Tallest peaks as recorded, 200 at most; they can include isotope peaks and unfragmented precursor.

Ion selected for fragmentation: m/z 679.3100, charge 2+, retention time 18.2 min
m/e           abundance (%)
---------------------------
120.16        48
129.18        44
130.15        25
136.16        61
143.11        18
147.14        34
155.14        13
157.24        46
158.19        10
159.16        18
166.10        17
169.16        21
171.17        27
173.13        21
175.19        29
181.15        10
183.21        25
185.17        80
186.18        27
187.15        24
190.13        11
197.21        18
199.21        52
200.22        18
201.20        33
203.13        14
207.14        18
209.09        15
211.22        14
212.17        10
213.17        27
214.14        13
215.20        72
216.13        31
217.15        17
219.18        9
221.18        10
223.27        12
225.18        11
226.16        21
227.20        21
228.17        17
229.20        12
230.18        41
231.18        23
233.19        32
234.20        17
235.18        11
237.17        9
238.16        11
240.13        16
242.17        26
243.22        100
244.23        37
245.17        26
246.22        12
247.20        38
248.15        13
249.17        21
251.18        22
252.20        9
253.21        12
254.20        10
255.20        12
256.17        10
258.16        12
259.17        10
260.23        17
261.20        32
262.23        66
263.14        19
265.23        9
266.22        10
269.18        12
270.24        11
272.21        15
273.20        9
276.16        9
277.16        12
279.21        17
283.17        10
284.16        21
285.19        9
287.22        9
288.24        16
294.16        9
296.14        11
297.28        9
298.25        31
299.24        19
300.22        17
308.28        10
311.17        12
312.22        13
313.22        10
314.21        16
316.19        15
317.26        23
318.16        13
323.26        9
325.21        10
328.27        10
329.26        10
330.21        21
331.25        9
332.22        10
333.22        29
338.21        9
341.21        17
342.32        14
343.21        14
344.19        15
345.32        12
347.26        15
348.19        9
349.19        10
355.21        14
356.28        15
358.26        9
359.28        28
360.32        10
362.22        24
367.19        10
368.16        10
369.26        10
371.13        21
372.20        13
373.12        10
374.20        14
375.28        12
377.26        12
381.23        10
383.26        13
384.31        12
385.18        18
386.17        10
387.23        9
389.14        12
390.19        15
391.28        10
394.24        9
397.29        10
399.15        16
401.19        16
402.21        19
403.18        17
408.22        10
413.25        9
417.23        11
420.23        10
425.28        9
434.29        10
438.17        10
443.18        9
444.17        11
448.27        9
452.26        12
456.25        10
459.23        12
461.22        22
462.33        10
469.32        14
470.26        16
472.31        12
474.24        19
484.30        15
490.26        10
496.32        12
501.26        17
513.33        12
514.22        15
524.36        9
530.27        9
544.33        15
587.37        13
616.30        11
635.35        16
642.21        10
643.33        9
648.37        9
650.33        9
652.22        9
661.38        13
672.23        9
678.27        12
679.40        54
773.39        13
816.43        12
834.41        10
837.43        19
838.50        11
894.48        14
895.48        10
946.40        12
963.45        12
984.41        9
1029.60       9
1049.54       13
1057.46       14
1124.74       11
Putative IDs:
1) IEMFTQM[Oxidation]AENK	high, 99%
Calculated mass: 1356.6054 Da
Error: +0.1 ppm
Backbone bonds with an ion: 7 of 10
From protein: UDP-glucose:glycoprotein glucosyltransferase isoform X1 (LOC412198, A0A7M7ISX2)
Organism: Apis mellifera
Order not fixed by the main ion series: I1-E2, T5-M7
Marked peaks:
m/z 120.16: imm(F)
m/z 129.18: y1-H2O
m/z 147.14: y1
m/z 215.20: a2
m/z 225.18: b2-H2O
m/z 243.22: b2
m/z 261.20: y2
m/z 356.28: b3-H2O
m/z 374.20: b3
m/z 390.19: y3
m/z 461.22: y4
m/z 837.43: y7
m/z 838.50: y7 iso1
m/z 984.41: y8

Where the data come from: Sample organism: Apis mellifera. Proteins were cut into peptides with trypsin. The peptide ions were fragmented by HCD; the mass spectrometer was Orbitrap Exploris 240. Fragment masses are of low resolution, good to about 0.5 m/z.